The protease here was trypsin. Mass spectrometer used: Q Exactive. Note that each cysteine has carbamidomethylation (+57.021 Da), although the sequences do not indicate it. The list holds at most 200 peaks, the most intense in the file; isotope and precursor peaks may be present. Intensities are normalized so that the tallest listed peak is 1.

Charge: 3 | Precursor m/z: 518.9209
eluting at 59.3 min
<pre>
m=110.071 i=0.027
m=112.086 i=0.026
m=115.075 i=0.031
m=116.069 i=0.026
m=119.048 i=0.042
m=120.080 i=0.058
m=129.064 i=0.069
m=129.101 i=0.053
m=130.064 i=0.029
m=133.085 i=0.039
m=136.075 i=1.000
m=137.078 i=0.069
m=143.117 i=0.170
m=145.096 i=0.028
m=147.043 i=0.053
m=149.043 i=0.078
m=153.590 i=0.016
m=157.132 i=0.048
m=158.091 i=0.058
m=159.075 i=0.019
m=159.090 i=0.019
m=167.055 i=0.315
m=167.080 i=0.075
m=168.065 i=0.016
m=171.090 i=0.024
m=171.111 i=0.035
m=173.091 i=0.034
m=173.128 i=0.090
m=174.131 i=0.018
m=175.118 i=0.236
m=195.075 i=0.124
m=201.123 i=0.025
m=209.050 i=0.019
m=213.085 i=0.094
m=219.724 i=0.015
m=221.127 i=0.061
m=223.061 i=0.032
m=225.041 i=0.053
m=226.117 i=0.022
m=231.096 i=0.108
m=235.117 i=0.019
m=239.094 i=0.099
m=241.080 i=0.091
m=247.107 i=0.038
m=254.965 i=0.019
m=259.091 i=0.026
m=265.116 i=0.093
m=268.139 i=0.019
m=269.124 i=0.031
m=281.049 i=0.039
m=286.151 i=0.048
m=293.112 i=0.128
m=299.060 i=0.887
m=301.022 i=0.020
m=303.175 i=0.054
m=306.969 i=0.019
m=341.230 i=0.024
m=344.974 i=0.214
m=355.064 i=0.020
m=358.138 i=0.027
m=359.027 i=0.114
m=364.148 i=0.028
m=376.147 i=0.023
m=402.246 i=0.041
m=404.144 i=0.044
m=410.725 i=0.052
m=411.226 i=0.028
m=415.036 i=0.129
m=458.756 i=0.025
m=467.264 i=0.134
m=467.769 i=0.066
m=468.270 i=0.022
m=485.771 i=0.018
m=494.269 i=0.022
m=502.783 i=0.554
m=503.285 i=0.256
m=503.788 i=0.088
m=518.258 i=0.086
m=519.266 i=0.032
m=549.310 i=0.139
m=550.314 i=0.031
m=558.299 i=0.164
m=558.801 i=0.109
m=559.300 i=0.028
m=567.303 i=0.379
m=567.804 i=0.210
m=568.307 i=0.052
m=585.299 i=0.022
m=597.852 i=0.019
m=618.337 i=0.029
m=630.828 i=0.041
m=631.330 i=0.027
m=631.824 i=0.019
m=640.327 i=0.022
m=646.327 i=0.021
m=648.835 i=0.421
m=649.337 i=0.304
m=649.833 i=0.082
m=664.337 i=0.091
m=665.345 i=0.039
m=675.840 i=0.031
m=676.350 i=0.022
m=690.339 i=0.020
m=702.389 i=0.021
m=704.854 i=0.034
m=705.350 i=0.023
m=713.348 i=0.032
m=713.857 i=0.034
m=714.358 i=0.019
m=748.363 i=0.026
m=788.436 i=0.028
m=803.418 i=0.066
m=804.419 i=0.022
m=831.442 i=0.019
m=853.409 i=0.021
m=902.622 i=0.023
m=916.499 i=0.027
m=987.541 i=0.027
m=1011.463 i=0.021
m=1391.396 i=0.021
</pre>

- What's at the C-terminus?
  It is arginine (R).

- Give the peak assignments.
  175.118 (y1 +R), 303.175 (y2 +Q), 402.246 (y3 +V), 549.310 (y4 +F), 664.337 (y5 +D), 410.725 (y6 2+ +R), 467.264 (y7 2+ +I), 502.783 (y8 2+ +A), 567.303 (y9 2+ +E), 648.835 (y10 2+ +Y), 259.091 (b2 +EE), 158.091 (y1-NH3), 286.151 (y2-NH3), 646.327 (y5-H2O), 803.418 (y6-NH3), 916.499 (y7-NH3), 458.756 (y7-NH3 2+), 494.269 (y8-NH3 2+), 558.299 (y9-H2O 2+), 640.327 (y10-NH3 2+), 241.080 (b2-H2O), 404.144 (b3-H2O), 231.096 (a2), 265.116 (internal EY-CO), 293.112 (internal EY), 341.230 (internal AIR), 364.148 (internal YEA), 112.086 (Imm-R-NH3), 120.080 (Imm-F), 136.075 (Imm-Y), 137.078 (Imm-Y isotope), 411.226 (y6 2+ isotope), 467.769 (y7 2+ isotope), 468.270 (y7 2+ 2nd isotope), 503.285 (y8 2+ isotope), 503.788 (y8 2+ 2nd isotope), 550.314 (y4 isotope), 558.801 (y9-H2O 2+ isotope), 559.300 (y9-H2O 2+ 2nd isotope), 567.804 (y9 2+ isotope), 568.307 (y9 2+ 2nd isotope), 649.337 (y10 2+ isotope), 649.833 (y10 2+ 2nd isotope), 665.345 (y5 isotope), 804.419 (y6-NH3 isotope)

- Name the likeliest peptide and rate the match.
  1) EEYEAIRDFVQR - 99%

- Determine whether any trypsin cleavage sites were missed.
  The chain stayed uncut after R7, which makes 1.

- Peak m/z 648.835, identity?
  Ion y10 2+ is the peak at m/z 648.835: the last 10 residues (YEAIRDFVQR), charge 2+.